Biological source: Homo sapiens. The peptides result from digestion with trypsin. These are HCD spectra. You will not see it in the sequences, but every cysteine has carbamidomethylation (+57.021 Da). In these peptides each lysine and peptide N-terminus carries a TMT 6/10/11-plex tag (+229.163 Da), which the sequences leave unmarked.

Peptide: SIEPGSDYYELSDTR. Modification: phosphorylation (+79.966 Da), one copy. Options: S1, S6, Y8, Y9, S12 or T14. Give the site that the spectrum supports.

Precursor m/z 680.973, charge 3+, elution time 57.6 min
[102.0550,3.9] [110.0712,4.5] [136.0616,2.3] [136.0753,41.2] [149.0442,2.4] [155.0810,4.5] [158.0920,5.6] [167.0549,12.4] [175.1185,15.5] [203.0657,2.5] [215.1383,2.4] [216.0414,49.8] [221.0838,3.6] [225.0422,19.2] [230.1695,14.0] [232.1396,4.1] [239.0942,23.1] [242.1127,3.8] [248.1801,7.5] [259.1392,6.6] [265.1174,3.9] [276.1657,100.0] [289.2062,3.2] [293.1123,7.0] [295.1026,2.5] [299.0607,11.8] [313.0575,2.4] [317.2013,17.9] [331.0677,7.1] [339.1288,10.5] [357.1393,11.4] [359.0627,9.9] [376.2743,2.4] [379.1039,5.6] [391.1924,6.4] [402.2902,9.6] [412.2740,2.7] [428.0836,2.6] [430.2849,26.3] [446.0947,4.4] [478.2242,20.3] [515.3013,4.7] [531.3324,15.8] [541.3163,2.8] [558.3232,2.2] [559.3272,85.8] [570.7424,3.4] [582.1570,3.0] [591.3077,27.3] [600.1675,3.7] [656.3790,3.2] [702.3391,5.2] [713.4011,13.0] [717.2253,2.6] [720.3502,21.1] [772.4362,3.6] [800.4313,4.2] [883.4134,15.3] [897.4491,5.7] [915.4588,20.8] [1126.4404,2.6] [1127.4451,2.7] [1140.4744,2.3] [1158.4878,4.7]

The answer is Y8, corresponding to SIEPGSDY[Phospho]YELSDTR. The evidence from y_7 at 883.4134 and b_8 at 1158.4878 fits Y8 and not Y9. Ion evidence (b_6 at 800.4313, b_7 at 915.4588 and y_8 at 1126.4404) fits Y8, not S6. Y8, not S12, is consistent with y_4 at 478.2242, y_5 at 591.3077 and y_6 at 720.3502.

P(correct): 99%
Annotation: 102.0550 = immonium E | 136.0753 = immonium Y | 155.0810 = int. PG | 158.0920 = y_1-NH3 | 175.1185 = y_1 | 203.0657 = int. SD | 216.0414 = immonium Y(ph) | 230.1695 = intact tag | 242.1127 = int. PGS | 259.1392 = y_2-NH3 | 265.1174 = int. YE-CO | 276.1657 = y_2 | 289.2062 = a_1 | 293.1123 = int. YE | 317.2013 = b_1 | 331.0677 = int. DY[Phospho]-CO | 357.1393 = int. PGSD | 359.0627 = int. DY[Phospho] | 391.1924 = y_3 | 402.2902 = a_2 | 412.2740 = b_2-H2O | 428.0836 = int. SDY[Phospho]-H2O | 430.2849 = b_2 | 446.0947 = int. SDY[Phospho] | 478.2242 = y_4 | 531.3324 = a_3 | 541.3163 = b_3-H2O | 559.3272 = b_3 | 591.3077 = y_5 | 600.1675 = int. PGSDY[Phospho] | 656.3790 = b_4 | 702.3391 = y_6-H2O | 713.4011 = b_5 | 720.3502 = y_6 | 772.4362 = a_6 | 800.4313 = b_6 | 883.4134 = y_7 | 897.4491 = b_7-H2O | 915.4588 = b_7 | 1126.4404 = y_8 | 1127.4451 = y_8 isotope | 1140.4744 = b_8-H2O | 1158.4878 = b_8